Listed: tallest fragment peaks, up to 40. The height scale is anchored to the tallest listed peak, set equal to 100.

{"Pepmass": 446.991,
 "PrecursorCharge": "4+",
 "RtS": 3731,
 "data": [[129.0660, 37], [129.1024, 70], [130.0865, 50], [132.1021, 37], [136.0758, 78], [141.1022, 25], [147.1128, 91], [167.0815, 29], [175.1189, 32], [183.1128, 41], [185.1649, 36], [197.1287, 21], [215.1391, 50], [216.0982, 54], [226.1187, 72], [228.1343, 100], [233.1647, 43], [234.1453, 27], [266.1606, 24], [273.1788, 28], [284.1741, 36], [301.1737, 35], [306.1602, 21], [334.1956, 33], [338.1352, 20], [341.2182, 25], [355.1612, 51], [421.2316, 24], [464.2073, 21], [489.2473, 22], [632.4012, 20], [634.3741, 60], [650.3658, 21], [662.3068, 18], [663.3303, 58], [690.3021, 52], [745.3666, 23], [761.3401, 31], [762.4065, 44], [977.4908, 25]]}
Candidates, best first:
  GAVLPQEISQVNQHHK	near certain, 99%
Chemical formula: C77H125N25O24
Calculated mass: 1783.9329 Da
Intensity explained: 43%
Peaks accounted for: 147.1128 y1+ +K, 284.1741 y2+ +H, 421.2316 y3+ +H, 663.3303 y5+ +NQ, 762.4065 y6+ +V, 977.4908 y8+ +SQ, 489.2473 y8++, 129.0660 b2+ +GA, 228.1343 b3+ +V, 341.2182 b4+ +L, 129.1024 y1-H2O+, 130.0865 y1-NH3+, 266.1606 y2-H2O+, 745.3666 y6-NH3+, 355.1612 int(PQE)

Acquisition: The sample was sourced from Homo sapiens. Sample details: material: cell line; strain: OVCAR5. Protease used: trypsin. Fragmentation mode: HCD.